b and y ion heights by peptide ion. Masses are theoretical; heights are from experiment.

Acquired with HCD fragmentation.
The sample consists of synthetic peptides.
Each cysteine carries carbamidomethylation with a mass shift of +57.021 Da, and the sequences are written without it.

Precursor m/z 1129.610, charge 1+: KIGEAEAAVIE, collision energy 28
242.186 0.008 = b2
261.145 0.010 = y2
299.208 0.007 = b3
360.213 0.004 = y3
428.250 0.055 = b4
431.250 0.004 = y4
499.287 0.096 = b5
628.330 0.248 = b6
699.367 0.253 = b7
702.367 0.006 = y7
770.404 0.517 = b8
869.473 1.000 = b9
888.431 0.008 = y9
982.557 0.598 = b10
1001.515 0.006 = y10

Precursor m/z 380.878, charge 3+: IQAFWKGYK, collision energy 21
147.113 0.056 = y1
242.150 0.167 = b2
248.150 0.005 = y4(2+)
310.176 0.018 = y2
313.187 0.030 = b3
341.190 0.041 = y5(2+)
367.198 0.145 = y3
414.724 0.112 = y6(2+)
450.242 1.000 = y7(2+)
460.255 0.016 = b4
495.293 0.079 = y4
514.272 0.614 = y8(2+)
681.372 0.202 = y5
828.440 0.105 = y6
831.451 0.004 = b7
899.477 0.021 = y7

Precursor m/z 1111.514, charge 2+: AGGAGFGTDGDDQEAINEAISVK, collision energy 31
147.113 0.336 = y1
186.087 0.289 = b3
246.181 0.145 = y2
257.124 0.084 = b4
314.146 0.280 = b5
333.213 1.000 = y3
446.297 0.381 = y4
461.214 0.220 = b6
517.334 0.461 = y5
646.377 0.358 = y6
734.310 0.153 = b9
760.420 0.955 = y7
873.504 0.369 = y8
944.541 0.584 = y9
1073.584 0.343 = y10
1201.642 0.253 = y11
1316.669 0.214 = y12
1349.524 0.108 = b15
1431.696 0.208 = y13
1488.718 0.407 = y14
1603.745 0.328 = y15
1704.792 0.155 = y16

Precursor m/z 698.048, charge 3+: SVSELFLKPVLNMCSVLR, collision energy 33
175.119 0.170 = y1
187.108 0.391 = b2
274.140 0.048 = b3
288.203 0.104 = y2
403.182 0.039 = b4
474.303 0.125 = y4
594.815 0.180 = y10(2+)
634.334 0.304 = y5
658.862 0.236 = y11(2+)
765.375 0.249 = y6
788.939 0.045 = y13(2+)
879.418 0.331 = y7
953.518 0.243 = y16(2+)
992.502 0.198 = y8
1188.623 1.000 = y10
1316.718 0.130 = y11
1429.802 0.052 = y12

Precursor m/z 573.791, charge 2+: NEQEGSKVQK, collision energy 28
147.113 0.548 = y1
244.093 0.737 = b2
275.171 0.261 = y2
372.151 0.445 = b3
374.240 0.246 = y3
388.219 0.025 = y7(2+)
452.248 0.594 = y8(2+)
500.738 0.033 = b9(2+)
501.194 0.301 = b4
502.335 0.105 = y4
516.770 0.454 = y9(2+)
558.215 0.025 = b5
589.367 0.128 = y5
645.247 0.055 = b6
646.388 1.000 = y6
773.342 0.064 = b7
775.431 0.995 = y7
872.411 0.237 = b8
903.489 0.756 = y8
1000.469 0.289 = b9
1032.532 0.027 = y9

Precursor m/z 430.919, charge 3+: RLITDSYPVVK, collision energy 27
147.113 0.113 = y1
173.128 0.009 = y3(2+)
192.142 0.005 = b3(2+)
221.655 0.276 = y4(2+)
242.666 0.012 = b4(2+)
246.181 0.257 = y2
270.192 0.159 = b2
303.186 0.028 = y5(2+)
343.695 0.012 = b6(2+)
345.250 0.073 = y3
383.277 0.394 = b3
442.302 1.000 = y4
484.324 0.126 = b4
599.351 0.368 = b5
605.366 0.124 = y5
686.383 0.490 = b6
692.398 0.172 = y6
807.425 0.102 = y7
849.446 0.075 = b7
908.472 0.015 = y8
1045.568 0.009 = b9